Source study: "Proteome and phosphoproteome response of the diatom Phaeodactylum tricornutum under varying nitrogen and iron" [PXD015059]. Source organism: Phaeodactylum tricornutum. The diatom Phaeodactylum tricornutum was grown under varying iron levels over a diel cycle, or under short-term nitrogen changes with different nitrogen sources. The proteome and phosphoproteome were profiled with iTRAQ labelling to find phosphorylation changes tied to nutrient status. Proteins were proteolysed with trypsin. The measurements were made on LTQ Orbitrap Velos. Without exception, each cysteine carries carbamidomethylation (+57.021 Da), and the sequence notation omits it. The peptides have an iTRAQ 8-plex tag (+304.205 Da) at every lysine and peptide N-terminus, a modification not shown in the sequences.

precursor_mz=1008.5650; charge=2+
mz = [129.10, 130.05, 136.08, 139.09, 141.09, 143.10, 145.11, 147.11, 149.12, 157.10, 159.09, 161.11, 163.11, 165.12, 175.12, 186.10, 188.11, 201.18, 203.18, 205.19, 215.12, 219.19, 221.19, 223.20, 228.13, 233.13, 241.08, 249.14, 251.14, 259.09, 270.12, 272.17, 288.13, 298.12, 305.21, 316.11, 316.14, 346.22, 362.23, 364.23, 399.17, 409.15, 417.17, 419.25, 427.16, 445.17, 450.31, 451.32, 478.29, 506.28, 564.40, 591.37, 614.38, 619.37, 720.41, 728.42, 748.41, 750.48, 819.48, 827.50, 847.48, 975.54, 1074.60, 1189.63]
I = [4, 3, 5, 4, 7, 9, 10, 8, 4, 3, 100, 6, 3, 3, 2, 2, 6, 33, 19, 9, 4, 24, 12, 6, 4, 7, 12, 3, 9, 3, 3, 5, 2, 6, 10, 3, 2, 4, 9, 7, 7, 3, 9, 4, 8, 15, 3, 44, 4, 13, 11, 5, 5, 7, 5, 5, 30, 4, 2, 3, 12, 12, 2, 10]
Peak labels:
y(1)+: 451.32
y(2)+: 614.38
y(3)+: 728.42
y(4)+: 827.50
b(1)+: 362.23
b(2)+: 419.25
b(3)+: 506.28
b(4)+: 619.37
b(5)+: 748.41
b(6)+: 847.48
b(7)+: 975.54
b(8)+: 1074.60
b(9)+: 1189.63
a(3)+: 478.29
a(4)+: 591.37
a(5)+: 720.41
a(6)+: 819.48
immonium Y: 136.08
tag ion: 305.21
Putative IDs:
* GGSLEVQVDVNYK: 99%
Mods: only the fixed ones
Chemical formula: C75[13C]14H146N22[15N]2O28
Theoretical neutral mass: 2015.1149 Da
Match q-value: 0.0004
Observed mass: 2015.115 Da